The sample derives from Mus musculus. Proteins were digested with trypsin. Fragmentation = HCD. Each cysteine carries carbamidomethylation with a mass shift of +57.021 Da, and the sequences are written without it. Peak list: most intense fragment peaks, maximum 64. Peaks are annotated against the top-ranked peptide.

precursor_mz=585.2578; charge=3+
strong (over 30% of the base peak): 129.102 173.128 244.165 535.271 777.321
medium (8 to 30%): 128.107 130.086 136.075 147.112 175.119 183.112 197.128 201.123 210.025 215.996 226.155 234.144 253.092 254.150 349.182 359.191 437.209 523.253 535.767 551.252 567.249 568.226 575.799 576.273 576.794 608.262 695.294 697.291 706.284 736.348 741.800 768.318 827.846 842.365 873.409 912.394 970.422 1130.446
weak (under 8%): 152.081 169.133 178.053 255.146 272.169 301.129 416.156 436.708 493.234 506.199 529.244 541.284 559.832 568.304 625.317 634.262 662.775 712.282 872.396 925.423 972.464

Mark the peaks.
175.12: y(1) | 349.18: y(3) | 608.26: y(6) | 695.29: y(7) | 842.37: y(8) | 970.42: y(10) | 1130.45: y(11) | 634.26: y(12) 2+ | 662.78: y(13) 2+ | 706.28: y(14) 2+ | 741.80: y(15) 2+ | 777.32: y(16) 2+ | 827.85: y(17) 2+ | 201.12: b(2) | 912.39: b(10) | 768.32: y(16)-H2O 2+ | 183.11: b(2)-H2O | 254.15: b(3)-H2O | 173.13: a(2) | 244.17: a(3)

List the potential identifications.
VTAASGHCGAFSGSDSSR - confident, 99%

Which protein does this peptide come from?
Constitutive coactivator of PPAR-gamma-like protein 1 (FAM120A, Q6A0A9), residues 910 to 927.

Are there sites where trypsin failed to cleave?
The peptide contains none.

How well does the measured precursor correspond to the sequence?
That is an error of +1.7 ppm, since the calculated m/z is 585.2568.